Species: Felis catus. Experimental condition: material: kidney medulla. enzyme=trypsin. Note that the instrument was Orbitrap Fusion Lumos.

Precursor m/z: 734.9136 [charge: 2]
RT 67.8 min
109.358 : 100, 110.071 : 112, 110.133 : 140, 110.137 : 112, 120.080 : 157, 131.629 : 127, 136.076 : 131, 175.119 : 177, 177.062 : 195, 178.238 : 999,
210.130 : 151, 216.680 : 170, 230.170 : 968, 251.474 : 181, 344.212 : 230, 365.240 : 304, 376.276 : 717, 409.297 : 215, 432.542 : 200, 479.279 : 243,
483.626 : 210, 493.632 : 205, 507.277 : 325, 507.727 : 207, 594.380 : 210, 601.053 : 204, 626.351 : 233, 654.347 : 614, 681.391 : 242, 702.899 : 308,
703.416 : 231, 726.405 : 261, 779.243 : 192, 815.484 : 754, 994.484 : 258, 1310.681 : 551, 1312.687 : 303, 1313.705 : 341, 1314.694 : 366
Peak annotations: y1 = 376.28, y5 = 815.48, b2 = 344.21, b3 = 507.28, b4 = 654.35, b7 = 994.48, a3 = 479.28, a4 = 626.35, precursor-17^2 = 726.41, imm(F) = 120.08, imm(Y) = 136.08, tag ion = 230.17
Putative peptide: [TMT6plex]-GGYFPENVK[TMT6plex]
Match confidence: 99%
Next best: nothing close
Chemical formula: C63[13C]8H107N13[15N]2O18
Calculated monoisotopic mass: 1467.8128 Da
Matched intensity: 42%
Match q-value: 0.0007
Protein: FLII actin remodeling protein (FLII, A0ABI8AFV7)
Position in protein: 22-30
Protein's organism: Felis catus
Neutral mass: 1467.813 Da